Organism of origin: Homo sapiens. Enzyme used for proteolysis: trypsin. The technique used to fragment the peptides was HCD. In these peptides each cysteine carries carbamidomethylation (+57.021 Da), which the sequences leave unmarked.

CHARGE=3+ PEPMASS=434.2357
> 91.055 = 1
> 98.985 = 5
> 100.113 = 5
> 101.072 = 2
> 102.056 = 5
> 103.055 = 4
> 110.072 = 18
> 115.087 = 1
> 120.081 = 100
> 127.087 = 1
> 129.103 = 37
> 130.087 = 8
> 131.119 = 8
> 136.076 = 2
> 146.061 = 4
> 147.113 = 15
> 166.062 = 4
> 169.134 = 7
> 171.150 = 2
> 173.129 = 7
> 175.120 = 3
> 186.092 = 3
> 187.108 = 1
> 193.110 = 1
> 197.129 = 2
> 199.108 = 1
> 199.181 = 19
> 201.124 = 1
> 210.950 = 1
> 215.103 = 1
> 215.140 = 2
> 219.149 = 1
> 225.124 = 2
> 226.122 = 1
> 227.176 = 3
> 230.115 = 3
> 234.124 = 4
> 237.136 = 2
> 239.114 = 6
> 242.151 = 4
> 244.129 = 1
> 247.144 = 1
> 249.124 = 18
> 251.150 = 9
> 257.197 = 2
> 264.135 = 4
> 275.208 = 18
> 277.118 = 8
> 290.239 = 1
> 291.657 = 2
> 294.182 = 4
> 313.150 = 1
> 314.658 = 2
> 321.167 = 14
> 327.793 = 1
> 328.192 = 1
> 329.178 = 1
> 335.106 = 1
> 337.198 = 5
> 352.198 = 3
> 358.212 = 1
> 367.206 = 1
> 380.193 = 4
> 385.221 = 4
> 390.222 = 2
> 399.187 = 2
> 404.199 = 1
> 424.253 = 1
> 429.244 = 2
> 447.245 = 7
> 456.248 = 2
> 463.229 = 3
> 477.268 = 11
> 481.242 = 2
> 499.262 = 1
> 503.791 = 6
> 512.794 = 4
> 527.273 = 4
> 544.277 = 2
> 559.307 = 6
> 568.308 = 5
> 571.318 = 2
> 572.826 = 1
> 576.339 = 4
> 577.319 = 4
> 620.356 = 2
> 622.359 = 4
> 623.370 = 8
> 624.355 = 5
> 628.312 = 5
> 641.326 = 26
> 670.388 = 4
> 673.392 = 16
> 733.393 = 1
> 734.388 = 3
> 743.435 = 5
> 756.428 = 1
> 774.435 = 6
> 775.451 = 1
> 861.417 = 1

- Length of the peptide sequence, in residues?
  11 residues long.

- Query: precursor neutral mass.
  It is 1299.685 Da, since (m/z − 1.00728) × 3 gives that value.

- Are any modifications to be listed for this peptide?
  No, none.

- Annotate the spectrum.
  * 147.11 = y1
* 275.21 = y2
* 477.27 = y4
* 576.34 = y5
* 673.39 = y6
* 337.20 = y6(2+)
* 774.44 = y7
* 456.25 = y8(2+)
* 512.79 = y9(2+)
* 577.32 = y10(2+)
* 277.12 = b2
* 264.14 = b4(2+)
* 628.31 = b5
* 314.66 = b5(2+)
* 129.10 = y1-H2O
* 130.09 = y1-NH3
* 257.20 = y2-H2O
* 187.11 = y3-NH3(2+)
* 559.31 = y5-NH3
* 328.19 = y6-H2O(2+)
* 756.43 = y7-H2O
* 447.25 = y8-H2O(2+)
* 503.79 = y9-H2O(2+)
* 568.31 = y10-H2O(2+)
* 249.12 = a2
* 169.13 = int PV-CO
* 197.13 = int PV
* 199.11 = int TP
* 239.11 = int HT
* 244.13 = int DK
* 251.15 = int IH
* 352.20 = int IHT
* 380.19 = int EIH
* 399.19 = int PVSD
* 481.24 = int EIHT
* 102.06 = Imm-E
* 110.07 = Imm-H
* 120.08 = Imm-F

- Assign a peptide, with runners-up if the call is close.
  1) FEIHTPVSDKK (confident)

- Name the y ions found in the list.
  y1, y2, y4, y5, y6, y7, y8, y9 and y10.

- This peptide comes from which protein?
  Transcription termination factor 1 (TTF1, Q15361), residues 8 to 18.